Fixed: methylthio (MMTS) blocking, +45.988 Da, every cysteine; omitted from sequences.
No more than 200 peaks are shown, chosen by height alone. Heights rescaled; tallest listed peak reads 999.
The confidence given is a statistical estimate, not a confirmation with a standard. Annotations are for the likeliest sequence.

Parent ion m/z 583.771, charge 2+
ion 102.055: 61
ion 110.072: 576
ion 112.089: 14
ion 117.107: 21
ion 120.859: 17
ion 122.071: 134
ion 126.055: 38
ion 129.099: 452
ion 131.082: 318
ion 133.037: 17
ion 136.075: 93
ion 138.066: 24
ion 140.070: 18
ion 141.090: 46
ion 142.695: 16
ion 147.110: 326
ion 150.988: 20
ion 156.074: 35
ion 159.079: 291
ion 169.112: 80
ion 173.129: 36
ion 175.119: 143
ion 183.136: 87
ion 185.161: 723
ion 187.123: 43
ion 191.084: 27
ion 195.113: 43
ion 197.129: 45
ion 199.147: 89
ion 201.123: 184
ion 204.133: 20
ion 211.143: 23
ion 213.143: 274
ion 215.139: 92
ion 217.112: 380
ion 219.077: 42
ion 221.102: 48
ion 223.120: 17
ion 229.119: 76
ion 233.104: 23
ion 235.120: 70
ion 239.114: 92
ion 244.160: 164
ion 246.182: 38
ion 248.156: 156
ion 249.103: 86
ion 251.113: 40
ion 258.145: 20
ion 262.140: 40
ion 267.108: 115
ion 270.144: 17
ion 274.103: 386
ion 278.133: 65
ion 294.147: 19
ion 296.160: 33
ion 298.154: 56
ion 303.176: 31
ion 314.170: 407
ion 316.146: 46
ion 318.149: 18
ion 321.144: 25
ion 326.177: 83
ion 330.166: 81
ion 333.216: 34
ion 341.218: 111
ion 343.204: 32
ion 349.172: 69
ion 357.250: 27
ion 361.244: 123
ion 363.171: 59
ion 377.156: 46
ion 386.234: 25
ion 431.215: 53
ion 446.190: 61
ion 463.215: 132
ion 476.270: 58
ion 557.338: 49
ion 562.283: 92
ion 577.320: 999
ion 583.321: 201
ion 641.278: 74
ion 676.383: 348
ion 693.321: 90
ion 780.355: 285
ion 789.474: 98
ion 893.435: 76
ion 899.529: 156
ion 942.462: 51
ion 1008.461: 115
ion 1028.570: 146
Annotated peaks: 131.082 a2 | 147.110 y1 | 159.079 b2 | 262.140 y2 | 274.103 b3 | 318.149 int. SMV | 349.172 y3 | 446.190 y4-NH3 | 463.215 y4 | 562.283 y5 | 693.321 y6 | 780.355 y7 | 893.435 y8 | 1008.461 y9
Proposed peptide: SADISMVNSDK
Estimated probability: 99%
Mods: none
Calculated monoisotopic mass: 1165.5285 Da
Share of listed intensity explained: 21%
Cleavages seen: 9 of 10
Neutral mass: 1165.527 Da

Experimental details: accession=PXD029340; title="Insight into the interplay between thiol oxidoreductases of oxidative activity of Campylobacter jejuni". The sample comes from Campylobacter jejuni subsp. jejuni 81116. Experimental condition: strain: 81116; genome: CP000814; material: cells; extract: periplasmic proteins (osmotic shock, TCA precipitation); medium: BHI with 5% fetal bovine serum; time: 16-18 h; setting: microaerobic, 37 °C. Digest: trypsin. Tandem mass spectra were obtained on Q Exactive.